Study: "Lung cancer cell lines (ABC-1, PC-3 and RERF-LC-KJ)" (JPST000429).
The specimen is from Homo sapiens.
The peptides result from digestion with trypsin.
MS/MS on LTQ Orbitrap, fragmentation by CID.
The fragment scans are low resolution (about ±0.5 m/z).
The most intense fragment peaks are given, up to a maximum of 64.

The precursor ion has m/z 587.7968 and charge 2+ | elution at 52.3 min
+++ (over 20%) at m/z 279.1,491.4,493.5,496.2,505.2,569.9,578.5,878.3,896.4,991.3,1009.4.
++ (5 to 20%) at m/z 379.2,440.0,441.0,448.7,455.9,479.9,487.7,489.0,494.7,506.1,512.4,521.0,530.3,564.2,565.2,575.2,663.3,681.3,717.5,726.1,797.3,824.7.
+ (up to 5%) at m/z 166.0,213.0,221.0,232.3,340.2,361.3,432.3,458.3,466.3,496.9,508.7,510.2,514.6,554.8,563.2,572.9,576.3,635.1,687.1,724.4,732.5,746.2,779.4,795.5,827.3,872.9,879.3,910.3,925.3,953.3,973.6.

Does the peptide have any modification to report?
No, none to report.

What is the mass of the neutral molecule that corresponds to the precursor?
1173.579 Da, the result of (m/z minus 1.00728) times 2.

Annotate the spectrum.
1009.4 b9 | 505.2 b9^2 | 896.4 b8 | 878.3 b8-H2O | 578.5 precursor-H2O^2 | 279.1 y2 | 448.7 b8^2 | 717.5 y6 | 797.3 b7 | 166.0 y1 | 213.0 b2-H2O | 458.3 b4 | 827.3 y7-H2O

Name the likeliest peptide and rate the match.
1. ETVQHSDVLF (98%)

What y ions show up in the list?
y1, y2 and y6.

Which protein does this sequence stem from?
Pyrroline-5-carboxylate reductase 1, mitochondrial (PYCR1, P32322), residues 58 to 67.

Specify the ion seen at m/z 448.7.
The signal at m/z 448.7 is annotated b8^2: the first 8 residues (ETVQHSDV), charge 2+.

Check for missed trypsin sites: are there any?
Count: 0.